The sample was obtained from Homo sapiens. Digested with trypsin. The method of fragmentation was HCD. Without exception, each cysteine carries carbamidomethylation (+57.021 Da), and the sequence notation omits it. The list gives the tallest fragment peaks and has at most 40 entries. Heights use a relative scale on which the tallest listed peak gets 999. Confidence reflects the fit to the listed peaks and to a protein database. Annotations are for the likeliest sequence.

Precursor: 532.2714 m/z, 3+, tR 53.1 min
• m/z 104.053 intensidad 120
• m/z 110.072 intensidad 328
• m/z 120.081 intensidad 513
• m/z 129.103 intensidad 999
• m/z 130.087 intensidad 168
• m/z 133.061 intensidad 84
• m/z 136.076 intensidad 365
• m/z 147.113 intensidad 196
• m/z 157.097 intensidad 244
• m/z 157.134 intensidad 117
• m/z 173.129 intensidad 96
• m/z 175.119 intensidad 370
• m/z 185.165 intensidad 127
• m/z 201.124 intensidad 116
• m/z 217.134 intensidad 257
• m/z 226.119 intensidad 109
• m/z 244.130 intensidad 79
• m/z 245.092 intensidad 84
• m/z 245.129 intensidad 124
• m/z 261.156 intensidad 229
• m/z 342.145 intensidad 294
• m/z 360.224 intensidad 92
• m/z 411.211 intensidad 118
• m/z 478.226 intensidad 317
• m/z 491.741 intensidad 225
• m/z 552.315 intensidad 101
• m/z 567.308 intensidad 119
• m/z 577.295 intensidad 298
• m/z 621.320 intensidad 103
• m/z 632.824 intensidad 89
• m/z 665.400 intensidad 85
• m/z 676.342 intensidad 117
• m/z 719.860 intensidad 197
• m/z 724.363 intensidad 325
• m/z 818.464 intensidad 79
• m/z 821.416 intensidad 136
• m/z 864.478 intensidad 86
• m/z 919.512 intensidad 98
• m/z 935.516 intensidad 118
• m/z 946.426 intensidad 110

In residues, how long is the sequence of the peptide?
Number of residues: 14.

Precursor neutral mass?
Take the m/z, subtract 1.00728, multiply what remains by 3, and you get 1593.792 Da.

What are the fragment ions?
147.113 y1 +K
261.156 y2 +N
360.224 y3 +V
818.464 y7
919.512 y8 +T
567.308 y10^2 +DV
632.824 y11^2 +M
676.342 y12^2 +S
719.860 y13^2 +S
157.097 b1 +(+43.01)-L
244.130 b2 +S
130.087 y1-17
226.119 b2-18
129.103 a1
173.129 internal VT-28
201.124 internal VT
104.053 imm M
110.072 imm H

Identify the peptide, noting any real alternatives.
(+43.01)-LSSMDVTHAHLVNK
Reliability: 99%
Not ruled out: none